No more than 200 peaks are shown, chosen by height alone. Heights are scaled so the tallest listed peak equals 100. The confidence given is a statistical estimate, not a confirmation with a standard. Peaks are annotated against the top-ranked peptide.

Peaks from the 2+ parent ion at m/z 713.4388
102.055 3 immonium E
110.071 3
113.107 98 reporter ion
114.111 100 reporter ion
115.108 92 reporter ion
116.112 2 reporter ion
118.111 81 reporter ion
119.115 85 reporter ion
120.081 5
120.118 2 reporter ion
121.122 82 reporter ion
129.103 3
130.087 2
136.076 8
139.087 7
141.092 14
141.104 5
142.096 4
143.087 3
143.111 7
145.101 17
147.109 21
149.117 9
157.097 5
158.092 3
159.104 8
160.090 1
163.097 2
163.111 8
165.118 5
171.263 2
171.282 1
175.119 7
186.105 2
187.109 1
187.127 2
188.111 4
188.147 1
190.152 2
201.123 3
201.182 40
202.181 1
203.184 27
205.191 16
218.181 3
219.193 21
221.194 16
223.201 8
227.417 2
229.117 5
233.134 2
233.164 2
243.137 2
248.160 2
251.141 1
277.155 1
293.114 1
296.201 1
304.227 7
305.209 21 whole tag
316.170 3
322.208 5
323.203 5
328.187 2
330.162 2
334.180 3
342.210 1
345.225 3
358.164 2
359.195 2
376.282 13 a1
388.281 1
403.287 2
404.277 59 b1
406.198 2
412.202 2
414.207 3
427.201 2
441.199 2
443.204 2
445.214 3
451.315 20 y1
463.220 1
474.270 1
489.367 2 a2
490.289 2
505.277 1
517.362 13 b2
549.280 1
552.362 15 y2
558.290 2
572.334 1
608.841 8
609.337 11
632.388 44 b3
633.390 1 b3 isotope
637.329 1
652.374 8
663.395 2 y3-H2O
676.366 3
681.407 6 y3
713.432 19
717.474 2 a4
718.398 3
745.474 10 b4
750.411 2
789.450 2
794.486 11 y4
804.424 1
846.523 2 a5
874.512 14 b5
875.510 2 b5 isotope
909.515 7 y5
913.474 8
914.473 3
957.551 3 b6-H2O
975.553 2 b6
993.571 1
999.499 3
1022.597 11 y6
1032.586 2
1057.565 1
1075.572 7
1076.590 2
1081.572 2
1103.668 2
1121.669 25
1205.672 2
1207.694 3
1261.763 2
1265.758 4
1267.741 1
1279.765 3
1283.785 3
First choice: [iTRAQ8plex]-VLDLETK[iTRAQ8plex]
Certainty: firm
Lower-ranked matches: none
Mods: an iTRAQ 8-plex tag on the N-terminus and an iTRAQ 8-plex tag on K7
Theoretical neutral mass: 1424.8700 Da
Bond coverage: 6 of 6
Order not fixed by the main ion series: none

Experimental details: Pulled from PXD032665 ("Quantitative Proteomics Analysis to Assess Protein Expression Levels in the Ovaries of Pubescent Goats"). The sample analysed here came from Capra hircus. The sample: strain: Anhui white goat; material: ovary; itraq mix: prepubertal and pubertal ovaries. Digested with trypsin. MS instrument: Q Exactive HF.